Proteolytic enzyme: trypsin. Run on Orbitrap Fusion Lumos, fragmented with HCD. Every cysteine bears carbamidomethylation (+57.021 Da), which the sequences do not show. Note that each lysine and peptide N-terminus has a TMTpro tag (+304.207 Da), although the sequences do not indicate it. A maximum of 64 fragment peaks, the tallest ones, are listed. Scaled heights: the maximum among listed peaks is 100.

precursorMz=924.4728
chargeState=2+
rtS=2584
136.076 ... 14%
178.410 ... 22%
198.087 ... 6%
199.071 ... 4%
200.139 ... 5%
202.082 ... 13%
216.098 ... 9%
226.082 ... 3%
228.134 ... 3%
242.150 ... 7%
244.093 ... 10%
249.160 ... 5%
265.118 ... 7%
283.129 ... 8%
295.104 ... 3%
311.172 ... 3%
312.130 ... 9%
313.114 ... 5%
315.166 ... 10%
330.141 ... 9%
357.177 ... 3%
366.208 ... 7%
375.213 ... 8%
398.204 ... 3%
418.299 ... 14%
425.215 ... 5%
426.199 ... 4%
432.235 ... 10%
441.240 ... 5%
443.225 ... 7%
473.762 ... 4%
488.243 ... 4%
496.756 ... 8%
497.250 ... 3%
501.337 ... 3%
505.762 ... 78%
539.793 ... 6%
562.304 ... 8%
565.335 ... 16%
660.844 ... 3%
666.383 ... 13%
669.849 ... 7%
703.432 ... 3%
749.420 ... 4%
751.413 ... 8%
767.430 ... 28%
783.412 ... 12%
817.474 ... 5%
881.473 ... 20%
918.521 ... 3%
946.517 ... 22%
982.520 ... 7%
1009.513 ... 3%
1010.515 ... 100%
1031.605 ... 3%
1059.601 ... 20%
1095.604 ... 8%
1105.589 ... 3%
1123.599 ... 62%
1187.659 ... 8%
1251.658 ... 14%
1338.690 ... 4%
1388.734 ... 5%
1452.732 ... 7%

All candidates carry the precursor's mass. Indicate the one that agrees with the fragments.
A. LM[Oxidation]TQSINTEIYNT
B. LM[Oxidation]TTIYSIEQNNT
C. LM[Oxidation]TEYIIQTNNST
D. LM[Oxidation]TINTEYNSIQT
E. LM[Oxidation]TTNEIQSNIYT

E fits best. Ion matches (b and y): 5 for A, 4 for B, 3 for C, 4 for D and 11 for E.

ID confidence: almost certain
Assigned peaks:
- y2, 283.129
- b1, 418.299
- b2, 565.335
- b3, 666.383
- b4, 767.430
- b5, 881.473
- b6, 1010.515
- b7, 1123.599
- b8, 1251.658
- b9, 1338.690
- b10, 1452.732
- y2-H2O, 265.118
- b2-CH4SO, 501.337
- b4-CH4SO, 703.432
- b4-H2O, 749.420
- b5-CH4SO, 817.474
- b6-CH4SO, 946.517
- b7-CH4SO, 1059.601
- b7-H2O, 1105.589
- b8-CH4SO, 1187.659
- b10-CH4SO, 1388.734
- a6, 982.520
- a7, 1095.604
- int TN-H2O, 198.087
- int NI-CO, 200.139
- int SN, 202.082
- int TN, 216.098
- int NE-H2O, 226.082
- int NI, 228.134
- int IQ, 242.150
- int NE, 244.093
- int QSN-H2O, 312.130
- int SNI, 315.166
- int QSN, 330.141
- int NEI, 357.177
- int IQSN, 443.225
- immonium Y, 136.076